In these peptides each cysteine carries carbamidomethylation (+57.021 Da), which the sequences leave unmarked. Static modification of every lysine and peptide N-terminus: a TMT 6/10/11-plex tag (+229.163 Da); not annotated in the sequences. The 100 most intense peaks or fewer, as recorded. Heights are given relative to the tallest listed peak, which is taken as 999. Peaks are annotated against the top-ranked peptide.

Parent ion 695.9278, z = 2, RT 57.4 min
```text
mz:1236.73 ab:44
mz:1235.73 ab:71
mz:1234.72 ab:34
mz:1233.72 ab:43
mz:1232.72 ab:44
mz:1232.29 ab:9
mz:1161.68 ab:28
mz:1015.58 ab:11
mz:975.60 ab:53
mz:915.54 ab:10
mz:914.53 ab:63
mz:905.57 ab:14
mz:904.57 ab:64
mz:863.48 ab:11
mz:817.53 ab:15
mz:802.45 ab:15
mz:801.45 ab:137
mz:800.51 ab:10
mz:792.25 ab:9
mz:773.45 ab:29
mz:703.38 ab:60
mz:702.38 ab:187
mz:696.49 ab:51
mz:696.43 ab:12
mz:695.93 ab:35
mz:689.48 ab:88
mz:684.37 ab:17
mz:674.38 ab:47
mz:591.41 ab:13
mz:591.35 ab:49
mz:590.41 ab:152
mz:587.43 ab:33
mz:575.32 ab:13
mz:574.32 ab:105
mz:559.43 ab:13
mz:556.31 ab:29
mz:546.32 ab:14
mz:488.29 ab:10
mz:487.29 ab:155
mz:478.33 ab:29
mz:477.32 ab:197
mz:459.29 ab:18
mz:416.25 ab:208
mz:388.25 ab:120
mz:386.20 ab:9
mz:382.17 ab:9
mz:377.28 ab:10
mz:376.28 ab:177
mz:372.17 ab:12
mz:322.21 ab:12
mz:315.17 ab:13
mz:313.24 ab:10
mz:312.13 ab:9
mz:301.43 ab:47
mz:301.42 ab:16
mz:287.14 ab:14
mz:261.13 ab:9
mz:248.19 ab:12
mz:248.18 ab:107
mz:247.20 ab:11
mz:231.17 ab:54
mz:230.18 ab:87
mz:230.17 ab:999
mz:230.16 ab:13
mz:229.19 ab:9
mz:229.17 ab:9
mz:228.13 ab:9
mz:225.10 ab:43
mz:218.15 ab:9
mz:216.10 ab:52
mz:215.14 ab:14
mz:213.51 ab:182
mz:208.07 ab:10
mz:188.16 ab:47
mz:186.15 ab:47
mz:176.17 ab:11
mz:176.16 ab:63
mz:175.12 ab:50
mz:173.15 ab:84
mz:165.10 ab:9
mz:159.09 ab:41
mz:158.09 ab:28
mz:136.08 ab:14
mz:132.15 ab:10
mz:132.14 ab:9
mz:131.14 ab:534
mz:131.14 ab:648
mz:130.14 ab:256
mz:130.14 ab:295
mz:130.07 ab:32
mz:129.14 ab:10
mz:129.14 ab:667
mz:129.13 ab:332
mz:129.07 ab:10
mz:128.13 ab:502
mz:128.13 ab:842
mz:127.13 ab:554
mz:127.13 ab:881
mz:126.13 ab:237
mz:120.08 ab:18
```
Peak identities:
| m/z | ion |
|---|---|
| 126.13 | reporter ion |
| 127.13 | reporter ion |
| 127.13 | reporter ion |
| 128.13 | reporter ion |
| 128.13 | reporter ion |
| 129.13 | reporter ion |
| 129.14 | reporter ion |
| 129.14 | reporter ion |
| 130.14 | reporter ion |
| 130.14 | reporter ion |
| 131.14 | reporter ion |
| 131.14 | reporter ion |
| 132.14 | reporter ion iso1 |
| 132.15 | reporter ion iso1 |
| 159.09 | imm W |
| 215.14 | int LT |
| 216.10 | int SQ |
| 228.13 | int QV |
| 230.17 | intact tag |
| 231.17 | intact tag iso1 |
| 287.14 | int ASQ |
| 315.17 | int SQV |
| 376.28 | y1 |
| 377.28 | y1 iso1 |
| 386.20 | int ASQV |
| 388.25 | a1 |
| 416.25 | b1 |
| 459.29 | a2 |
| 477.32 | y2 |
| 478.33 | y2 iso1 |
| 487.29 | b2 |
| 488.29 | b2 iso1 |
| 546.32 | a3 |
| 556.31 | b3-H2O |
| 574.32 | b3 |
| 575.32 | b3 iso1 |
| 590.41 | y3 |
| 591.41 | y3 iso1 |
| 674.38 | a4 |
| 684.37 | b4-H2O |
| 689.48 | y4 |
| 695.93 | precursor++ |
| 696.43 | precursor++ iso1 |
| 702.38 | b4 |
| 703.38 | b4 iso1 |
| 773.45 | a5 |
| 800.51 | y5-NH3 |
| 801.45 | b5 |
| 802.45 | b5 iso1 |
| 817.53 | y5 |
| 904.57 | y6 |
| 905.57 | y6 iso1 |
| 914.53 | b6 |
| 915.54 | b6 iso1 |
| 975.60 | y7 |
| 1015.58 | b7 |
Interpretation: WASQVLTK - 99%
Elemental formula: C59[13C]8H109N13[15N]2O16
Calculated monoisotopic mass: 1389.8386 Da
Error: +1.8 ppm
Bonds covered: 7 of 7
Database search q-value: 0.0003
Source protein: Cilia- and flagella-associated protein 45 (Cfap45, Q9D9U9)
Protein positions: 114-121
Observed mass: 1389.841 Da
Residues whose order the peaks leave open: none

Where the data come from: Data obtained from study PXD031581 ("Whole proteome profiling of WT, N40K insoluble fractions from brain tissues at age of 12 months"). Sample from Mus musculus. Sample details: run type: fraction series; material: hippocampus; time: 12 months of age; extract: RIPA-insoluble fraction (8 M urea, 2% SDS); tmt mix: wild type and N40K transgenic; fraction: 32. For digestion, trypsin was used. The fragmentation method was HCD, and the measurements were made on Q Exactive HF.